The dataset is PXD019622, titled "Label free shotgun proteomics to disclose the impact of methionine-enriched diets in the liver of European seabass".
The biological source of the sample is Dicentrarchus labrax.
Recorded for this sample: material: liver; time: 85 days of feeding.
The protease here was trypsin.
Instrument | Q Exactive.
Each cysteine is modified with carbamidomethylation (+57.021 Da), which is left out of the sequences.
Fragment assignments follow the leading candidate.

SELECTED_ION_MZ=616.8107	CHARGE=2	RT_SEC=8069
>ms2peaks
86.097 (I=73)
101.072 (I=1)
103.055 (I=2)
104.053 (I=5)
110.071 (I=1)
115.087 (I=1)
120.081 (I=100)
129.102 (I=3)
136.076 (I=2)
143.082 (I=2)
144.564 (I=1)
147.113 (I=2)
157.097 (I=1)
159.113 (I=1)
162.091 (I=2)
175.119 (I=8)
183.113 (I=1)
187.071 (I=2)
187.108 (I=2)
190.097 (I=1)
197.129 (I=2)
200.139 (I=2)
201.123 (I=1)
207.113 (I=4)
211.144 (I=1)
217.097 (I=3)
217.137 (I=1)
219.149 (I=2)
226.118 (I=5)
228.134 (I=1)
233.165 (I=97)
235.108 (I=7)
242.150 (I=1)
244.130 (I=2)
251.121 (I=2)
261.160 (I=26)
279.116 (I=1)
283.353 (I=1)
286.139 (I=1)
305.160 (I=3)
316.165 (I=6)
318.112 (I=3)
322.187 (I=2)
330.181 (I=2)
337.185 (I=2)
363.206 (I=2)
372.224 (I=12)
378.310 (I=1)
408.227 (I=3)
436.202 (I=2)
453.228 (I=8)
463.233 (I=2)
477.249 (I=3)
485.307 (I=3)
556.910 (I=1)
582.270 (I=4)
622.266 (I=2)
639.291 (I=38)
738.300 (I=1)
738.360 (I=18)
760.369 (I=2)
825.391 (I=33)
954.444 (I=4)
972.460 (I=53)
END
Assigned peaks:
* 175.119 = y1
* 322.187 = y2
* 453.228 = y3
* 582.270 = y4
* 639.291 = y5
* 738.360 = y6
* 825.391 = y7
* 972.460 = y8
* 261.160 = b2
* 408.227 = b3
* 305.160 = y2-NH3
* 436.202 = y3-NH3
* 622.266 = y5-NH3
* 954.444 = y8-H2O
* 477.249 = b4-H2O
* 233.165 = a2
* 129.102 = internal-VG-CO
* 157.097 = internal-VG
* 159.113 = internal-SV-CO
* 187.071 = internal-GE
* 187.108 = internal-SV
* 207.113 = internal-FS-CO
* 217.097 = internal-FS-H2O
* 226.118 = internal-SVG-H2O
* 235.108 = internal-FS
* 244.130 = internal-SVG
* 251.121 = internal-MF-CO
* 279.116 = internal-MF
* 286.139 = internal-VGE
* 318.112 = internal-GEM
* 86.097 = immonium L/I
* 104.053 = immonium M
* 120.081 = immonium F
Candidates, best first:
  FIFSVGEMFR (confidence 99%)
Elemental formula: C59H85N13O14S; Calculated monoisotopic mass: 1231.6060 Da; Bonds covered: 8 of 9; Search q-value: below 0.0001; Observed mass: 1231.607 Da